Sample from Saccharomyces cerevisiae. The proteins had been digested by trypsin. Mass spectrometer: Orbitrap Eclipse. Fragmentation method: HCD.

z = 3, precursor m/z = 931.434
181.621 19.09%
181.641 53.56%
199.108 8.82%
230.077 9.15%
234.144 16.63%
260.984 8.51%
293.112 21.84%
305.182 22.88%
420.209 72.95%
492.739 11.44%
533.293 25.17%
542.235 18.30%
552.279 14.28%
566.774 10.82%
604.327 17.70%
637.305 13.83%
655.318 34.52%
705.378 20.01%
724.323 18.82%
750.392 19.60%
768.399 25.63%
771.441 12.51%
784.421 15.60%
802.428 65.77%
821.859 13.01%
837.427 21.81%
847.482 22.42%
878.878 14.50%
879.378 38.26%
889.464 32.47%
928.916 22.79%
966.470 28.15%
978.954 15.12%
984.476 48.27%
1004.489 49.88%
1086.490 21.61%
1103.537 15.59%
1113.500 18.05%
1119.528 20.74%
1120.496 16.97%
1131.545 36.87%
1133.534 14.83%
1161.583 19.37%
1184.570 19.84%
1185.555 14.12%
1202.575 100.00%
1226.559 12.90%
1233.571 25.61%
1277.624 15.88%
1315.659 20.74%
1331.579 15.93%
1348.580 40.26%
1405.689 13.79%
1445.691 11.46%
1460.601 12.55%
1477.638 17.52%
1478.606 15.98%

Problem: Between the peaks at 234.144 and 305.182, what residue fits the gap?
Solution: With a residue mass of 71.037, alanine (A) matches the gap of 71.038.

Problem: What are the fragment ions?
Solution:
ion	m/z
y2 +SK	234.144
y3 +A	305.182
y4 +D	420.209
y5 +I	533.293
y6 +A	604.327
y7 +T	705.378
y8 +P	802.428
y9 +S	889.464
y10 +D	1004.489
y11 +D	1119.528
y12 +N	1233.571
y13 +D	1348.580
y14 +E	1477.638
b4	542.235
b5 +I	655.318
b6 +L	768.399
b8 +SE	984.476
b8(2+)	492.739
b9 +F	1131.545
b10 +A	1202.575
b11 +L	1315.659
y8-H2O	784.421
y14-NH3	1460.601
b5-H2O	637.305
b6-H2O	750.392
b7-H2O	837.427
b8-H2O	966.470
b10-H2O	1184.570
b10-NH3	1185.555
internal-PT	199.108
internal-DN	230.077

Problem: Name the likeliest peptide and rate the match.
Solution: {"EQFHILSEFALEDNDDSPTAIDASK": 0.99}